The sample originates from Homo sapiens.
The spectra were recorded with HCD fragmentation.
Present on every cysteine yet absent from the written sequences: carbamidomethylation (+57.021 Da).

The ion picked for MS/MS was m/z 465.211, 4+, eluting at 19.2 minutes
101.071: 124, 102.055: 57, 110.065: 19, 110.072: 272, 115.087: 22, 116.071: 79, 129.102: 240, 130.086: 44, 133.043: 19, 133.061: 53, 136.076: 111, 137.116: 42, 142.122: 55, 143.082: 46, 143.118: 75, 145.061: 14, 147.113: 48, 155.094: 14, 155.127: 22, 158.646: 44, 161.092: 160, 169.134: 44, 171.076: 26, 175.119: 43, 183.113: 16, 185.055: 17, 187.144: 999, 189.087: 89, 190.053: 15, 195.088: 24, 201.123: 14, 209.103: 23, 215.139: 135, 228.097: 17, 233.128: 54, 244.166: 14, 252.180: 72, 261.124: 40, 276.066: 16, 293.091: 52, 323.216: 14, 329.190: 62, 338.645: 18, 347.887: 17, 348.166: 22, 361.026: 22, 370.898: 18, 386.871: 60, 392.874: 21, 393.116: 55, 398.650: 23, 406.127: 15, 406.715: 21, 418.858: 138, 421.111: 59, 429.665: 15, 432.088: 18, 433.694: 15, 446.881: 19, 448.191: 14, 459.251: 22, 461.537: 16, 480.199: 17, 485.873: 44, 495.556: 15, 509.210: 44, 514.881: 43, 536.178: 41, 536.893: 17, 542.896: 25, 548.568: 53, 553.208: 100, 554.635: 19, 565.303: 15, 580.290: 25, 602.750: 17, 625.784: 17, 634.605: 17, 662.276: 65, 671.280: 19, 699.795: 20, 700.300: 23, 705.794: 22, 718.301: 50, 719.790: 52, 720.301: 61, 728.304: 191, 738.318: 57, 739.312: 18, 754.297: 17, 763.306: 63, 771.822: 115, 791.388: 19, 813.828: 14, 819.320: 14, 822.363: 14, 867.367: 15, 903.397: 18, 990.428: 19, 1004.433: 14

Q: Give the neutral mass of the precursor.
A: Applying (m/z − 1.00728) × 4 yields 1856.815 Da.

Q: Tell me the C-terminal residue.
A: Asparagine [N].

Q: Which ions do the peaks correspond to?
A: 133.061 y1 +N, 293.091 y2 +C, 553.208 y4 +PY, 738.318 y6 +GK, 867.367 y7 +E, 1004.433 y8 +H, 602.750 y10++ +AE, 671.280 y11++ +H, 699.795 y12++ +G, 728.304 y13++ +G, 485.873 y13+++, 771.822 y14++ +S, 514.881 y14+++, 548.568 y15+++ +T, 215.139 b2 +TL, 276.066 y2-NH3, 536.178 y4-NH3, 662.276 y11-H2O++, 719.790 y13-NH3++, 763.306 y14-NH3++, 813.828 y15-NH3++, 187.144 a2, 145.061 int(SG), 161.092 int(TS-CO), 171.076 int(TS-H2O), 189.087 int(TS), 195.088 int(GH), 209.103 int(HA), 233.128 int(PY-CO), 261.124 int(PY), 102.055 imm. E, 110.072 imm. H, 133.043 imm. C(cam), 136.076 imm. Y, 700.300 y12++ iso1

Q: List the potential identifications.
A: TLTSGGHAEHEGKPYCN
Conf.: 99%